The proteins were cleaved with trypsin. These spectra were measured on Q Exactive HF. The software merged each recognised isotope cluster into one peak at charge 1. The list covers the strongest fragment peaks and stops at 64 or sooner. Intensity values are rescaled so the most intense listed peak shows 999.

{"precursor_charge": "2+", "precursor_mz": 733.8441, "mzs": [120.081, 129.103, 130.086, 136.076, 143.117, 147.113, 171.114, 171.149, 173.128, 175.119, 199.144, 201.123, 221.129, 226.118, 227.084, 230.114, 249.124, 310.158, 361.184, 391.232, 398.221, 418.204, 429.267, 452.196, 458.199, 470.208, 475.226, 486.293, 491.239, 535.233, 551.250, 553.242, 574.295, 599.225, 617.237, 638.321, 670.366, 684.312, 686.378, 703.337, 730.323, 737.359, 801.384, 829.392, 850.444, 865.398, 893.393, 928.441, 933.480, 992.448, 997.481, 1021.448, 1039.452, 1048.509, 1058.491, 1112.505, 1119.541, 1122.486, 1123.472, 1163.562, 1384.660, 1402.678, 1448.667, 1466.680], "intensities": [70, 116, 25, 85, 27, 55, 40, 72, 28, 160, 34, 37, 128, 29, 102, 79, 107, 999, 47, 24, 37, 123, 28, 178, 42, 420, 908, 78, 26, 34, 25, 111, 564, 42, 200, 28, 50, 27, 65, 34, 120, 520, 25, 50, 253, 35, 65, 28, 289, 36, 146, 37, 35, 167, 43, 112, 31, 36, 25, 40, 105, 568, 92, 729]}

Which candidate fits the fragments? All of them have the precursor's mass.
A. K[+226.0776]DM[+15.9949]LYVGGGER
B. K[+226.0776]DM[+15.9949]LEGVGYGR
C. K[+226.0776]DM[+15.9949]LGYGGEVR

Candidate A.

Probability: 90%
Assignments:
m/z 175.119: y1+
m/z 361.184: y3+
m/z 418.204: y4+
m/z 475.226: y5+
m/z 574.295: y6+
m/z 737.359: y7+
m/z 850.444: y8+
m/z 997.481: y9+
m/z 1112.505: y10+
m/z 470.208: b2+
m/z 617.237: b3+
m/z 730.323: b4+
m/z 893.393: b5+
m/z 458.199: y5-NH3+
m/z 933.480: y9-CH4SO+
m/z 1048.509: y10-CH4SO+
m/z 452.196: b2-H2O+
m/z 553.242: b3-CH4SO+
m/z 829.392: b5-CH4SO+
m/z 865.398: a5+
m/z 1466.680: parent+
m/z 136.076: imm(Y)